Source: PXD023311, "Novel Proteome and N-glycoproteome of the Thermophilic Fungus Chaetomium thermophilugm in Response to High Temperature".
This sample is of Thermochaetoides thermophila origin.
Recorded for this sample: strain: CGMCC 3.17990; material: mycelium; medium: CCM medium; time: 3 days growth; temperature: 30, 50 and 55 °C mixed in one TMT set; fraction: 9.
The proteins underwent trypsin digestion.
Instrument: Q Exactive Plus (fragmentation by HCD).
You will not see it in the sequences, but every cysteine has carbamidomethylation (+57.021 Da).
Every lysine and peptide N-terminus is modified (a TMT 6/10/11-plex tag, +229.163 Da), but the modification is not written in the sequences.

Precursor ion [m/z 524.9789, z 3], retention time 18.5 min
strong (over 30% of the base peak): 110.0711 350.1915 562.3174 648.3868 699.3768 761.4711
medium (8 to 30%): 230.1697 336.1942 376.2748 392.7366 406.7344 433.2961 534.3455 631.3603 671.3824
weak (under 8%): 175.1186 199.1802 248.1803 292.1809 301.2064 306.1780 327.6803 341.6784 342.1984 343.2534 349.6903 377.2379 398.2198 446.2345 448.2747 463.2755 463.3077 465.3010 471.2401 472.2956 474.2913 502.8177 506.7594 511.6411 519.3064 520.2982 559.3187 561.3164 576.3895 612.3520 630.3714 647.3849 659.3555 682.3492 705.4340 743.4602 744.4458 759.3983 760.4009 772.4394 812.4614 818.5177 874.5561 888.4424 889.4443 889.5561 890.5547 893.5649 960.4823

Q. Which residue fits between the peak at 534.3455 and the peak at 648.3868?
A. The two peaks differ by 114.0413; this matches asparagine (N), residue mass 114.0429.

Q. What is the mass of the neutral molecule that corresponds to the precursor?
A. Computed: 1571.915 Da. Method: (m/z − 1.00728) × 3.

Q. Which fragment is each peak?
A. 110.0711: immonium H | 230.1697: whole tag | 301.2064: b1+ | 341.6784: b4-NH3++ | 350.1915: b4++ | 376.2748: y1+ | 398.2198: b5-NH3++ | 406.7344: b5++ | 433.2961: y2+ | 448.2747: b2+ | 463.2755: b6++ | 519.3064: p-NH3+++ | 520.2982: b7++ | 534.3455: y3+ | 562.3174: b3+ | 630.3714: y4-H2O+ | 631.3603: y4-NH3+ | 648.3868: y4+ | 671.3824: a4+ | 682.3492: b4-NH3+ | 699.3768: b4+ | 743.4602: y5-H2O+ | 744.4458: y5-NH3+ | 761.4711: y5+ | 812.4614: b5+ | 874.5561: y6+

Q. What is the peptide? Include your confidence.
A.
- AFNHLINTGK - firm
Probable co-eluting peptide: FPHAEEALEAAR, charge 3, m/z 523.94; its peaks: 175.1186: y1+ | 446.2345: y4+ | 474.2913: b2+ | 559.3187: y5+ | 759.3983: y7+ | 888.4424: y8+